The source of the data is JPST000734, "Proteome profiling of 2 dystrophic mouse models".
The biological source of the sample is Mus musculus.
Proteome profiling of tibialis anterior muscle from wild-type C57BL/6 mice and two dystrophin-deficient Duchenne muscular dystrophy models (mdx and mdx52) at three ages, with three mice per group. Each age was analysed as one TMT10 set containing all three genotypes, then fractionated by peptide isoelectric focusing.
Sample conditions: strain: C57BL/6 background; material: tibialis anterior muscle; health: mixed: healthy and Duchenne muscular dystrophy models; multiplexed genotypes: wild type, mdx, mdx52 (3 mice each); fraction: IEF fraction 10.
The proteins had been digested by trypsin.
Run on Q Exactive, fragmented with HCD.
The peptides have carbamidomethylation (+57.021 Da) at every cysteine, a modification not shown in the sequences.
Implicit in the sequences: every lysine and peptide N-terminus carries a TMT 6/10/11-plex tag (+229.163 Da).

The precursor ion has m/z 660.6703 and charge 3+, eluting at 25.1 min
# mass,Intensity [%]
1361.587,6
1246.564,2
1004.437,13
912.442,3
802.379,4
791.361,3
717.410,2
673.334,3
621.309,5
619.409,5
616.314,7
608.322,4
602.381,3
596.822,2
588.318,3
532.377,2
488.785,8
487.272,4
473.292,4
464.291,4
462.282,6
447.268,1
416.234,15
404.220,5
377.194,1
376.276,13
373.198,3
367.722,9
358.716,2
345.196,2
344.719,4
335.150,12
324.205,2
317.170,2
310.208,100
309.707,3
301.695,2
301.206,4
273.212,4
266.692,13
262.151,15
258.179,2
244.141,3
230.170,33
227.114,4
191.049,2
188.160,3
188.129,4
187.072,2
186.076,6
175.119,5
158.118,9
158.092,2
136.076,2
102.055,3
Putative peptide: ADAEGESDLEN[+0.9840]SRK [99%]
Modified residues: deamidation on N11; Chemical formula: C75[13C]8H136N20[15N]2O33; Precursor error: +2.1 ppm; Backbone bonds with an ion: 11 of 13; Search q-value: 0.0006; Protein match: Talin-1 (Tln1, P26039); Position in protein: 842-855; Taxon: Mus musculus; Order taken from the database: S7-D8, L9-E10
Fragment assignments:
376.276 y1
532.377 y2
266.692 y2²⁺
619.409 y3
310.208 y3²⁺
367.722 y4²⁺
488.785 y6²⁺
301.206 b1
416.234 b2
487.272 b3
616.314 b4
673.334 b5
802.379 b6
1004.437 b8
1246.564 b10
1361.587 b11
258.179 y2-NH3²⁺
602.381 y3-NH3
301.695 y3-NH3²⁺
717.410 y4-NH3
358.716 y4-H2O²⁺
273.212 a1
588.318 a4
187.072 int DA
244.141 int SR
102.055 imm. E
230.170 whole tag